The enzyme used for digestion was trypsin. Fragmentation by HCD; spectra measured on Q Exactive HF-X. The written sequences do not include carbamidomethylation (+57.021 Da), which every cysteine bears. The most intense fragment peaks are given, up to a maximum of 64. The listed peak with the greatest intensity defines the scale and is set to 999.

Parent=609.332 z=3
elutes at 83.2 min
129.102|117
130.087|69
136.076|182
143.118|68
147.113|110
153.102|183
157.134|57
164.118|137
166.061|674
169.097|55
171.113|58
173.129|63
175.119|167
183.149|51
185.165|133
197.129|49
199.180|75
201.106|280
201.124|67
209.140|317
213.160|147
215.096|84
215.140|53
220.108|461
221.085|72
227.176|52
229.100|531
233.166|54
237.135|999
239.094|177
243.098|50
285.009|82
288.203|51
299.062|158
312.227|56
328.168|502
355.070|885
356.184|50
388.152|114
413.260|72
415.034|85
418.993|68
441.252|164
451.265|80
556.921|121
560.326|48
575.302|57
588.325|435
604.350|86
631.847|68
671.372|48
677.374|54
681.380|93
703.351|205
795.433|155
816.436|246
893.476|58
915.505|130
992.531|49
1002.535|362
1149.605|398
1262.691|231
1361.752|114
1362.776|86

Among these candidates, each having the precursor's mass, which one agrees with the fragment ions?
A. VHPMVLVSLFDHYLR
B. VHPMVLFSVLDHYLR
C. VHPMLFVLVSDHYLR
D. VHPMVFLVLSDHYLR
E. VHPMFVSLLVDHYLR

Answer: B

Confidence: 0.99
Peak assignments: 175.119 y1; 288.203 y2; 451.265 y3; 588.325 y4; 703.351 y5; 816.436 y6; 915.505 y7; 1002.535 y8; 1149.605 y9; 575.302 y9^2; 1262.691 y10; 631.847 y10^2; 1361.752 y11; 681.380 y11^2; 795.433 y13^2; 237.135 b2; 677.374 b6; 893.476 b8-H2O; 992.531 b9-H2O; 209.140 a2; 185.165 VL-CO internal; 201.106 PM-CO internal; 213.160 VL internal; 229.100 PM internal; 328.168 PMV internal; 441.252 PMVL internal; 136.076 imm(Y)